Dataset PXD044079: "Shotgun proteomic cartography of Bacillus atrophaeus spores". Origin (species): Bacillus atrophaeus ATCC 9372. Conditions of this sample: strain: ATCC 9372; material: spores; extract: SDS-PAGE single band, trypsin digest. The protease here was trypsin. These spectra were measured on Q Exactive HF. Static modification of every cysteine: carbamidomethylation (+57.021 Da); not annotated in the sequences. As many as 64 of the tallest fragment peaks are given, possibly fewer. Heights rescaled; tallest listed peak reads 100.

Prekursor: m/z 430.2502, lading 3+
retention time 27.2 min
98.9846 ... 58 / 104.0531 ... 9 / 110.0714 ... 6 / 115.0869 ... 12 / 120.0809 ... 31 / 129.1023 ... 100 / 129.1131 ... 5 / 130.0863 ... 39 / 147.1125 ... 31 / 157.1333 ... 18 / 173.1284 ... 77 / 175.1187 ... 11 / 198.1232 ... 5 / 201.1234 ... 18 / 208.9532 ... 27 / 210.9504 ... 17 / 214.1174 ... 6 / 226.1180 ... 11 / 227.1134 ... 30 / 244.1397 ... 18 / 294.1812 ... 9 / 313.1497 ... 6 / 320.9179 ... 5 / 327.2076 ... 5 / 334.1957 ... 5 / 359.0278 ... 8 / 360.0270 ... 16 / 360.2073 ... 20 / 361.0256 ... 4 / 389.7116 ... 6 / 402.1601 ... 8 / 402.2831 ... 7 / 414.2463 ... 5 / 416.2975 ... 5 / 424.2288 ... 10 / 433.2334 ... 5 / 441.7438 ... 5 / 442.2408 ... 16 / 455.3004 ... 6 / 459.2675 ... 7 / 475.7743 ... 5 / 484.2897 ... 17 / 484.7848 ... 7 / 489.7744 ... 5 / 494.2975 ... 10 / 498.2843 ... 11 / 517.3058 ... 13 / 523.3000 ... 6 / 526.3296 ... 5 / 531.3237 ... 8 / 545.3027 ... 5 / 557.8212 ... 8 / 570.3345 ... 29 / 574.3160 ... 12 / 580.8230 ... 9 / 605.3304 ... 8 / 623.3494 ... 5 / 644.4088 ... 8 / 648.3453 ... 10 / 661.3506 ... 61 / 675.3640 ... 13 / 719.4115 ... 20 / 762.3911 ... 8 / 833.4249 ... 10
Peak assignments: 120.0809 Imm-F; 129.1023 y1-H2O; 129.1131 Imm-R; 130.0863 y1-NH3; 147.1125 y1; 227.1134 b2-NH3; 244.1397 b2; 294.1812 y2; 313.1497 int. PQS; 334.1957 b6++; 360.2073 y6++; 389.7116 b7-NH3++; 414.2463 a4; 424.2288 b4-H2O; 433.2334 b8-NH3++; 441.7438 b8++; 442.2408 b4; 489.7744 b9-NH3++; 494.2975 y4; 498.2843 b9++; 523.3000 y9++; 570.3345 b5; 605.3304 y5-NH3; 719.4115 y6
Putative peptide: SRPTKPQSLFK [99%]
Formula: C58H97N17O16
Calculated monoisotopic mass: 1287.7299 Da
Intensity explained: 44%
Cleavages seen: 8 of 10
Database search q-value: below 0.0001
Protein's organism: Bacillus atrophaeus
Neutral mass: 1287.729 Da
Order not shown by the fragments: S1-R2, P3-T4